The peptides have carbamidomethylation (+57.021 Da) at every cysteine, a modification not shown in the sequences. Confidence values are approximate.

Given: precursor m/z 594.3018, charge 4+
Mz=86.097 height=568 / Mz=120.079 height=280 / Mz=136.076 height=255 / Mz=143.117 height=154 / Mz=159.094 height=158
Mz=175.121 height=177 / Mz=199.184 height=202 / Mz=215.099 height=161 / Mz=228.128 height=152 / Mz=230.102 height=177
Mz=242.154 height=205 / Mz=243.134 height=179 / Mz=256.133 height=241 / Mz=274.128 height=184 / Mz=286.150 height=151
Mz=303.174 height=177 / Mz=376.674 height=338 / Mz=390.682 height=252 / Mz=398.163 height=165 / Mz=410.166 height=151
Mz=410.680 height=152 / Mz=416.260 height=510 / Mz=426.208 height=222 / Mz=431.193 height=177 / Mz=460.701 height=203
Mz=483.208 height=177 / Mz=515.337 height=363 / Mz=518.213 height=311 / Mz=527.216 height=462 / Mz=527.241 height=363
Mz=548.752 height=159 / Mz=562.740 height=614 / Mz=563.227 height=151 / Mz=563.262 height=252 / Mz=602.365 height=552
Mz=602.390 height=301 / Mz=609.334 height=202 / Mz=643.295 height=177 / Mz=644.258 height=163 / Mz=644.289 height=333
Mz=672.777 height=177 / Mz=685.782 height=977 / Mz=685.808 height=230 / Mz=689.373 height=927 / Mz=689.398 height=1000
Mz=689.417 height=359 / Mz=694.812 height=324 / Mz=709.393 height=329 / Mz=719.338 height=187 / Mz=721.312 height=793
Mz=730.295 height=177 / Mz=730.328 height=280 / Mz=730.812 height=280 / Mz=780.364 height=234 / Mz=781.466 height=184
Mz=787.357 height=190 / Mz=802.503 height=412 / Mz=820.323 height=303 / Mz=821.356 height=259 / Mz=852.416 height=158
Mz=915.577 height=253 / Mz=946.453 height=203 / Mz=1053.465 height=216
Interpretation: NREQDHASDAYTALLSSVLQR (90%)
Monoisotopic mass: 2373.1673 Da; Error: +4.5 ppm; Share of listed intensity explained: 41%; Bonds covered: 9 of 20; Source protein: DNA polymerase epsilon catalytic subunit A (POLE, Q07864); Precursor neutral mass: 2373.178 Da; Order not shown by the fragments: N1-D9, Y11-A13
Explained peaks:
* 689.40 = y6+
* 685.78 = b12-H2O++
* 721.31 = b13-H2O++
* 562.74 = b10++
* 86.10 = imm. L/I
* 602.37 = y5+
* 416.26 = y3+
* 527.22 = b9++
* 515.34 = y4+
* 518.21 = b9-H2O++
* 730.33 = b13++
* 136.08 = imm. Y
* 915.58 = y8+
* 460.70 = b8-H2O++
* 175.12 = y1+
* 303.17 = y2+
* 286.15 = y2-NH3+

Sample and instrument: The sample under study is from Homo sapiens. Experimental condition: material: induced pluripotent stem cells; strain: 32R1-P32. Digestion of the proteins employed trypsin. Measurements were performed with TripleTOF 5600 as the instrument.